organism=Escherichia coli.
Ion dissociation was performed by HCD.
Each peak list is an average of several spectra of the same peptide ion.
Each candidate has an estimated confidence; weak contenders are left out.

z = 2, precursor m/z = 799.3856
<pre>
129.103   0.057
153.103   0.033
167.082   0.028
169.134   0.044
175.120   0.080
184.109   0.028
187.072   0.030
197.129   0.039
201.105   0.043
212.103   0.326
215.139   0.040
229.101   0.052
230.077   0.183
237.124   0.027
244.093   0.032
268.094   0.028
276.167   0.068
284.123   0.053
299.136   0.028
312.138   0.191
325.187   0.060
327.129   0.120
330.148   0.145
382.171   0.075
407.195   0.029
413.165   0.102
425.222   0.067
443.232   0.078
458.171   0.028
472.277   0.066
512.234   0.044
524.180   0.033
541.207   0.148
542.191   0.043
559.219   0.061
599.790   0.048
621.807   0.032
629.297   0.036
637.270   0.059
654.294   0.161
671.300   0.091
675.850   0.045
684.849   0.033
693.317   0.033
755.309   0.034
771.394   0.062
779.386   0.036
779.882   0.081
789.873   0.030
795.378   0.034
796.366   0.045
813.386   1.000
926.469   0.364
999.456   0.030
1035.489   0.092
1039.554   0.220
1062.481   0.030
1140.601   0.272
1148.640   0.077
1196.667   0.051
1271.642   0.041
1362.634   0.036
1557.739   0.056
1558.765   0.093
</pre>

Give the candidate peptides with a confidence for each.
DNPMTIIPSSHETR
How sure: 99%
Next best: n/a

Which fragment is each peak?
y1 (175.12), int(NP-CO) (184.11), int(TI-H2O) (197.13), int(PM-CO) (201.11), int(NP) (212.10), int(TI) (215.14), int(PM) (229.10), b2 (230.08), y2 (276.17), a3 (299.14), int(PMT-H2O) (312.14), b3 (327.13), int(PMT) (330.15), y7²⁺ (407.20), int(PMTI) (443.23), b4 (458.17), b5-H2O (541.21), b5-NH3 (542.19), b5 (559.22), y5 (629.30), b6-H2O (654.29), y12-H2O²⁺ (675.85), y12²⁺ (684.85), y7-H2O (795.38), y7-NH3 (796.37), y7 (813.39), y8 (926.47), y9 (1039.55), y10 (1140.60), y11 (1271.64)

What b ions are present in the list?
b2, b3, b4 and b5.

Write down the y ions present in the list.
y1, y2, y5, y7, y8, y9, y10, y11 and y12.

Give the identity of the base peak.
At m/z 813.386 the ion is y7, which denotes the last 7 residues (PSSHETR), charge 1+.